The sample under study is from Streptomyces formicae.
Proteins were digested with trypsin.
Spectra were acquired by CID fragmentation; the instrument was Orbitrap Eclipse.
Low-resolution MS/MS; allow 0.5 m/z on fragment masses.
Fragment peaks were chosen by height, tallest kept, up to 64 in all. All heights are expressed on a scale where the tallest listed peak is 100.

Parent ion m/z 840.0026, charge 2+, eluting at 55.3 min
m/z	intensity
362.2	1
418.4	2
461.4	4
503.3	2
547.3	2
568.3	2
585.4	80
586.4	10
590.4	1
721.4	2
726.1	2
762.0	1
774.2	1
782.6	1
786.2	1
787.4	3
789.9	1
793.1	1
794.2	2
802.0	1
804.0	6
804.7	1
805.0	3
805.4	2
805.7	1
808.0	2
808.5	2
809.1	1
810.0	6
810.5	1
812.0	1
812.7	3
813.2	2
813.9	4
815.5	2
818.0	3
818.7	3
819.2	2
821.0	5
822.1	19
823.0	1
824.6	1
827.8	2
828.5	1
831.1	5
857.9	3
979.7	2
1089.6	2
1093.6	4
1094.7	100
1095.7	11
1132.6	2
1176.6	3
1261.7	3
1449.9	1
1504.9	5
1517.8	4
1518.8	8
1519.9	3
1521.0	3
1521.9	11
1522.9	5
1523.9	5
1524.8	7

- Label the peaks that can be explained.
  585.4 -> y5, 1261.7 -> y8, 1094.7 -> b4, 1504.9 -> b8, 568.3 -> y5-NH3, 831.1 -> parent-H2O(2+), 586.4 -> y5+i, 1095.7 -> b4+i

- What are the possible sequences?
  [TMTpro]-IEK[TMTpro]DPALER 0.95